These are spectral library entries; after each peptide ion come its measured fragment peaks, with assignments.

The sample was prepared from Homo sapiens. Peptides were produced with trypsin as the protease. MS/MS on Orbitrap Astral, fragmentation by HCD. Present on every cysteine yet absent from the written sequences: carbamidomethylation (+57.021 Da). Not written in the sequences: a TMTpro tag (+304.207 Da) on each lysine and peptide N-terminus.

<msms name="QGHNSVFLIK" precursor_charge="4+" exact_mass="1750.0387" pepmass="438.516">
<moz>110.071 120.080 136.075 230.170 233.179 300.185 305.213 314.179 362.235 370.697 371.200 400.719 404.284 405.712 414.214 414.716 432.256 433.274 436.257 441.248 441.742 450.254 451.319 455.244 464.250 475.317 523.787 535.321 537.314 537.784 550.386 562.356 564.403 577.329 594.326 627.349 663.385 687.399 763.076 766.406</moz>
<height>112 242 83 93 40 46 69 42 44 50 172 99 84 337 51 510 52 39 154 59 64 191 999 375 159 50 95 111 44 178 170 51 133 61 147 67 129 85 95 187</height>
<ann>"immonium H" "immonium F" "" "" "" "" "whole tag" "b3++" "" "" "b4++" "" "" "b5-H2O++" "" "b5++" "" "b1" "" "" "" "" "y1" "b6-H2O++" "b6++" "" "" "" "" "b7++" "" "" "y2" "" "b8++" "b3" "" "" "" ""</ann>
</msms>
Reliability: firm

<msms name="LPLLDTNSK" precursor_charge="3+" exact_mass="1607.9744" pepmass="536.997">
<moz>136.074 173.129 189.087 194.646 229.118 230.170 258.107 261.681 296.196 304.229 305.213 309.180 376.290 388.288 390.301 404.282 418.298 439.256 450.316 451.317 517.366 522.355 600.442 627.445 628.435 630.452 633.384 635.368 651.401 652.392 699.472 717.481 753.438 762.437 856.546 861.411 868.471 899.458 928.739 1040.705</moz>
<height>77 52 59 82 59 101 58 65 58 51 192 58 61 54 111 250 999 79 57 366 428 332 47 52 605 193 52 48 138 187 298 232 51 47 243 57 65 99 47 53</height>
<ann>"" "" "" "" "internal-LD" "" "" "" "" "" "whole tag" "" "" "" "a1" "" "b1" "internal-PLLD" "" "y1" "" "" "a3" "" "b3" "" "" "y3-NH3" "" "y3" "" "" "y4" "" "b5" "" "y5" "" "" ""</ann>
</msms>
Reliability: firm

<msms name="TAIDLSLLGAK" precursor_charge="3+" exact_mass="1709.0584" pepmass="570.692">
<moz>120.081 183.112 201.123 230.170 298.139 388.286 406.260 444.260 451.320 452.771 462.614 477.299 500.802 521.356 522.360 566.350 579.376 590.381 594.866 599.397 650.136 666.377 692.458 705.410 712.436 737.414 793.614 862.783 887.514 905.522 937.387 996.480 996.524 996.854 1000.604 1004.992 1006.515 1018.608 1131.569 1144.730</moz>
<height>143 137 90 96 248 113 91 131 742 89 72 175 83 76 308 162 885 399 117 85 83 360 241 949 183 414 206 129 356 287 74 85 444 999 155 102 91 115 76 206</height>
<ann>"" "internal-LS-H2O" "internal-LS" "" "" "" "b1" "" "y1" "" "" "b2" "" "" "y2" "" "y3" "b3" "" "" "" "" "y4" "b4" "" "" "" "" "b6-H2O" "b6" "" "" "" "" "b7-H2O" "" "" "b7" "" ""</ann>
</msms>
Reliability: firm

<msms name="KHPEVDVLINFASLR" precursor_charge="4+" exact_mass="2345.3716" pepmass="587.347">
<moz>120.080 175.119 199.107 227.101 234.123 271.177 358.229 367.560 369.260 375.233 400.582 437.791 438.925 441.196 446.270 462.616 462.957 471.946 509.643 536.837 550.839 593.339 657.379 657.885 690.361 693.417 707.389 707.919 718.354 737.526 749.965 763.960 764.465 769.617 795.861 803.438 820.465 933.553 1159.645 1371.810</moz>
<height>179 145 71 108 81 66 219 280 111 110 145 518 999 168 349 92 57 170 58 66 231 183 95 952 84 87 840 161 74 74 60 137 153 64 52 68 379 118 59 59</height>
<ann>"immonium F" "y1" "internal-PE-CO" "internal-PE" "" "y2-NH3" "" "b4+++" "b1++" "y3" "b5+++" "b2++" "b6+++" "internal-PEVD" "y4" "" "" "b7+++" "b8+++" "" "b4++" "y5" "" "b6++" "y6-NH3" "" "y6" "" "" "b1" "" "b8++" "b8++ isotope" "" "" "y7-NH3" "y7" "y8" "" ""</ann>
</msms>
Reliability: firm

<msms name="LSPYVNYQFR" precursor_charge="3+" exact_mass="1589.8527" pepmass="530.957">
<moz>112.087 115.086 120.080 136.075 157.100 157.133 158.092 175.119 201.123 203.138 215.114 226.117 233.127 244.092 250.117 278.113 305.215 311.207 314.181 390.302 404.281 410.238 418.298 450.244 487.318 505.331 514.298 521.202 554.839 603.365 613.308 629.389 710.325 727.350 737.450 746.313 765.445 800.405 826.417 1172.812</moz>
<height>126 90 217 289 90 95 171 441 201 205 112 209 90 244 129 107 102 169 368 123 295 102 467 112 519 999 112 92 109 112 179 116 101 587 186 100 299 134 269 103</height>
<ann>"immonium R-NH3" "" "immonium F" "immonium Y" "" "" "y1-NH3" "y1" "" "" "" "" "" "" "internal-NY-CO" "internal-NY" "whole tag" "" "" "a1" "" "" "b1" "y3" "b2-H2O" "b2" "" "" "" "" "y4" "" "y5-NH3" "y5" "a4" "" "b4" "" "y6" ""</ann>
</msms>
Reliability: firm

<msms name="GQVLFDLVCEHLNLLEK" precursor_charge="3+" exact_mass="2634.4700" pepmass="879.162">
<moz>110.071 120.080 221.104 230.169 233.179 251.149 263.101 267.108 290.079 305.213 341.219 351.726 376.186 425.258 427.138 451.318 482.773 490.294 562.351 580.363 585.863 589.360 639.287 693.441 702.443 801.920 806.534 849.518 901.479 901.997 915.474 920.572 964.542 977.493 1033.659 1077.629 1170.740 1176.701 1238.674 1465.770</moz>
<height>999 146 119 260 122 121 184 134 124 183 110 267 168 144 127 520 166 304 120 426 219 919 108 291 494 131 271 327 116 101 262 420 581 162 201 358 100 283 106 276</height>
<ann>"immonium H" "immonium F" "" "" "" "internal-HL" "internal-FD" "internal-EH" "internal-CE" "whole tag" "internal-QVL" "" "internal-LFD" "" "internal-CEH" "y1" "" "b2" "y2-H2O" "y2" "y7++" "b3" "" "y3" "b4" "b11++" "y4" "b5" "" "" "b13++" "y5" "b6" "" "y6" "b7" "" "b8" "" "b10"</ann>
</msms>
Reliability: firm